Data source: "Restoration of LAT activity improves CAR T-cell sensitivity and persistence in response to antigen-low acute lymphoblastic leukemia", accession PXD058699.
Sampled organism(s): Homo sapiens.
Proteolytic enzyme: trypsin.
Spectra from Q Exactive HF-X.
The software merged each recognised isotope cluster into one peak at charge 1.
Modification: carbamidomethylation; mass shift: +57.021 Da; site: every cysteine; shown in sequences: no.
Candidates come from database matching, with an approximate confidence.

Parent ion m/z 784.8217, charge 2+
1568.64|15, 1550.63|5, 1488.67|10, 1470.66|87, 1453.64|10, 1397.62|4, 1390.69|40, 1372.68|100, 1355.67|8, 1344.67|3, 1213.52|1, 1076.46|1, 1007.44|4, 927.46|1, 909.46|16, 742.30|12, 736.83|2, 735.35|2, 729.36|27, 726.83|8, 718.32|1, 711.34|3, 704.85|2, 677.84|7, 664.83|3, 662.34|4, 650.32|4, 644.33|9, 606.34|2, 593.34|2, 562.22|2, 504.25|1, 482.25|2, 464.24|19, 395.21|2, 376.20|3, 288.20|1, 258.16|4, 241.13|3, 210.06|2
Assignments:
y6: 729.36
b4-98: 464.24
y8-98: 909.46
p: 1568.64
b6-98: 742.30
y8: 1007.44
b2: 258.16
b2-17: 241.13
y3: 376.20
y6-18: 711.34
b4: 562.22
b3: 395.21
y10-98: 1213.52
y9-98: 1076.46
y4: 504.25
Proposed peptide: TRHS[+79.9663]PT[+79.9663]PQQSNR
Confidence: near certain
Modified residues: phosphorylation on S4 and phosphorylation on T6
Calculated mass: 1567.6294 Da
Mass error: -0.3 ppm
Backbone bonds with an ion: 6 of 11
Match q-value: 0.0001
Neutral mass: 1567.629 Da
Order taken from the database: T1-R2, P5-T6, P7-Q8, S10-R12